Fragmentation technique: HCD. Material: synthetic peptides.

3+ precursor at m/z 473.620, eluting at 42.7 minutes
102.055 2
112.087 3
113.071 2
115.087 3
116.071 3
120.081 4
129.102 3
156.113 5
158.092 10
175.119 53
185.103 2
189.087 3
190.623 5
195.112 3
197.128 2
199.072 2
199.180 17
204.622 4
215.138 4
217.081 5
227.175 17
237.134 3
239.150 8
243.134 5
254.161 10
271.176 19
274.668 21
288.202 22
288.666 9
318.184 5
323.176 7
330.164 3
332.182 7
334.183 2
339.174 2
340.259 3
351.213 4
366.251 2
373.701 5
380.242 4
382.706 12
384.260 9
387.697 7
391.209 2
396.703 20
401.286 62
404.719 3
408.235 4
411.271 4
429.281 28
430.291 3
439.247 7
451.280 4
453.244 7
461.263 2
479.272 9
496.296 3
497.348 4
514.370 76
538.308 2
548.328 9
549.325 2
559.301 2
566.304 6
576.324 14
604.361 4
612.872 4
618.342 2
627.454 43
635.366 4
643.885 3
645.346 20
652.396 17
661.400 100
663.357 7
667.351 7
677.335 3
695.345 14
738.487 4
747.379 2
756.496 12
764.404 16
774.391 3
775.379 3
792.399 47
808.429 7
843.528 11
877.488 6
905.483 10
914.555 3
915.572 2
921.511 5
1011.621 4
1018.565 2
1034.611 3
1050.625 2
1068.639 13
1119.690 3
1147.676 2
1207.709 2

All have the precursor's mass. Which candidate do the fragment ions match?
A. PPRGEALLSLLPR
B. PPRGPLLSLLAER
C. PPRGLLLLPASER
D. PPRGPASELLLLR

PPRGPASELLLLR, choice D. The counts of b and y ions that match are 13 for A, 10 for B, 9 for C and 24 for D.

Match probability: 0.99
Fragment annotation: 102.055 (immonium E), 112.087 (immonium R-NH3), 158.092 (y1-NH3), 175.119 (y1), 189.087 (int. SE-CO), 195.112 (b2), 199.072 (int. SE-H2O), 199.180 (int. LL-CO), 204.622 (b4^2), 215.138 (int. EL-CO), 217.081 (int. SE), 227.175 (int. LL), 243.134 (int. EL), 254.161 (int. PR), 271.176 (y2-NH3), 288.202 (y2), 288.666 (b6^2), 323.176 (b7-H2O^2), 330.164 (int. SEL), 332.182 (b7^2), 334.183 (b3-NH3), 340.259 (int. LLL), 351.213 (b3), 380.242 (a4), 384.260 (y3-NH3), 387.697 (b8-H2O^2), 391.209 (b4-NH3), 396.703 (b8^2), 401.286 (y3), 408.235 (b4), 453.244 (b9^2), 479.272 (int. PRGPA), 497.348 (y4-NH3), 514.370 (y4), 548.328 (a6), 559.301 (b6-NH3), 566.304 (int. PRGPAS), 576.324 (b6), 604.361 (y11-NH3^2), 612.872 (y11^2), 627.454 (y5), 635.366 (a7), 645.346 (b7-H2O), 652.396 (y12-H2O^2), 661.400 (y12^2), 663.357 (b7), 738.487 (y6-H2O), 756.496 (y6), 764.404 (a8), 774.391 (b8-H2O), 775.379 (b8-NH3), 792.399 (b8), 843.528 (y7), 877.488 (a9), 905.483 (b9), 1011.621 (y9), 1018.565 (b10), 1050.625 (y10-H2O), 1068.639 (y10), 1207.709 (y11-NH3)